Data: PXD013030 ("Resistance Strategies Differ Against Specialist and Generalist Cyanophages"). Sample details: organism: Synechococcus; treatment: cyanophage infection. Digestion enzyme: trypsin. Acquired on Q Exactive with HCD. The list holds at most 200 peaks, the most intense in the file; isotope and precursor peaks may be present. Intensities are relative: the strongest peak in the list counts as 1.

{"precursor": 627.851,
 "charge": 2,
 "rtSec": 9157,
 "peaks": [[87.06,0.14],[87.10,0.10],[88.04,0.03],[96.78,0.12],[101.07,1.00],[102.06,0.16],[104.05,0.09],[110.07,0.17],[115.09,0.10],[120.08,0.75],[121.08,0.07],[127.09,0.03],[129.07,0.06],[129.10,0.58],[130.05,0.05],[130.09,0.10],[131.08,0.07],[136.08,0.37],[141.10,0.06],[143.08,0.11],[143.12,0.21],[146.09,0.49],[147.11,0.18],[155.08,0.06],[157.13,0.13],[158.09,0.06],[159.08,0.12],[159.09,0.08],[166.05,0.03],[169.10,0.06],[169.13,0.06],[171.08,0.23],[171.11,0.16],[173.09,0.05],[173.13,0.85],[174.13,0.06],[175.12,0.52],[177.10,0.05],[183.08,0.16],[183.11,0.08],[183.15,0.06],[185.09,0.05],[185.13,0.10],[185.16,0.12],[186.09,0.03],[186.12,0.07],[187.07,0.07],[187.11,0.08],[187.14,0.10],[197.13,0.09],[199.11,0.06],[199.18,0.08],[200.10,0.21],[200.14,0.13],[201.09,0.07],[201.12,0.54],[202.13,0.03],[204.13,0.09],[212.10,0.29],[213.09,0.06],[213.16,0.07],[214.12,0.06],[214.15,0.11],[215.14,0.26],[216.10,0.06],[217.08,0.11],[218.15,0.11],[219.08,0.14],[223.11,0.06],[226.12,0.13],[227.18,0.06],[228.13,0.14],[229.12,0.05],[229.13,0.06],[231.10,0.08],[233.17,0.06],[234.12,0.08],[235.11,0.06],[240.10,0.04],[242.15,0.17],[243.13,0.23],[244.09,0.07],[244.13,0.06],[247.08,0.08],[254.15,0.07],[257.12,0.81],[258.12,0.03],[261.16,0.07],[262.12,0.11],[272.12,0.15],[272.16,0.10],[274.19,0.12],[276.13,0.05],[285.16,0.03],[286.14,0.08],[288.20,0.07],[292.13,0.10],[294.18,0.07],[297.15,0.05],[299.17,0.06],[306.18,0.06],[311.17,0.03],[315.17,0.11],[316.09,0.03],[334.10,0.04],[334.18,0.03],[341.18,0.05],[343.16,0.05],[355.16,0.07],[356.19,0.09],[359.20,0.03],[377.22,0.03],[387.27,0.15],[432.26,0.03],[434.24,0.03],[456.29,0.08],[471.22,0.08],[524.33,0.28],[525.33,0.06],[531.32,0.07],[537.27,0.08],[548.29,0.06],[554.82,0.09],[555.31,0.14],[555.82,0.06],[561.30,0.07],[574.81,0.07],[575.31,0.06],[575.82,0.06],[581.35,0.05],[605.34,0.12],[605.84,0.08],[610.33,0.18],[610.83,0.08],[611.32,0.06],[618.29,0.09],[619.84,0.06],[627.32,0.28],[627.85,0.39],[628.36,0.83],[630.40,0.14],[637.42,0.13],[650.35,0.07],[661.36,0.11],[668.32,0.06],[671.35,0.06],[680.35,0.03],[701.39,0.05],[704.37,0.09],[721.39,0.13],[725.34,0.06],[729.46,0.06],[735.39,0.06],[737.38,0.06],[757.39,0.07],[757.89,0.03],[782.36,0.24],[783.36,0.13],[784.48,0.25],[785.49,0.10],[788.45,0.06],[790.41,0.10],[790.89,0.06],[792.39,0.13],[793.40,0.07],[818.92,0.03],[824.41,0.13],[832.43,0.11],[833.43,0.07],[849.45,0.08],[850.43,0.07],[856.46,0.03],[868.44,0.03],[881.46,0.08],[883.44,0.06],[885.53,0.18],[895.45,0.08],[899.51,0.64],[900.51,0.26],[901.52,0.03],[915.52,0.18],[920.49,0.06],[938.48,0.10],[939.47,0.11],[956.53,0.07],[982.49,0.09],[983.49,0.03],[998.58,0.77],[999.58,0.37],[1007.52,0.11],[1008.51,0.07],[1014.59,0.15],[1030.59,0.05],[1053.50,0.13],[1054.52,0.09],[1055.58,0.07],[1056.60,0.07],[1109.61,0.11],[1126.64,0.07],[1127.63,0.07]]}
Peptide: (cam)-AQVDFIHLVR [likely, 75%]
Peak labels: 88.04 = Imm-D, 101.07 = a(1), 110.07 = Imm-H, 120.08 = Imm-F, 121.08 = Imm-F isotope, 129.07 = b(1), 158.09 = y(1)-NH3, 175.12 = y(1), 229.13 = a(2), 240.10 = b(2)-NH3, 257.12 = b(2), 258.12 = b(2) isotope, 274.19 = y(2), 343.16 = internal-QVD, 356.19 = b(3), 387.27 = y(3), 471.22 = b(4), 524.33 = y(4), 525.33 = y(4) isotope, 554.82 = y(9)-H2O++, 555.31 = y(9)-NH3++, 555.82 = y(9)-NH3++ isotope, 618.29 = b(5), 627.85 = prec++, 637.42 = y(5), 784.48 = y(6), 785.49 = y(6) isotope, 868.44 = b(7), 899.51 = y(7), 900.51 = y(7) isotope, 901.52 = y(7) 2nd isotope, 998.58 = y(8), 999.58 = y(8) isotope, 1109.61 = y(9)-NH3, 1126.64 = y(9)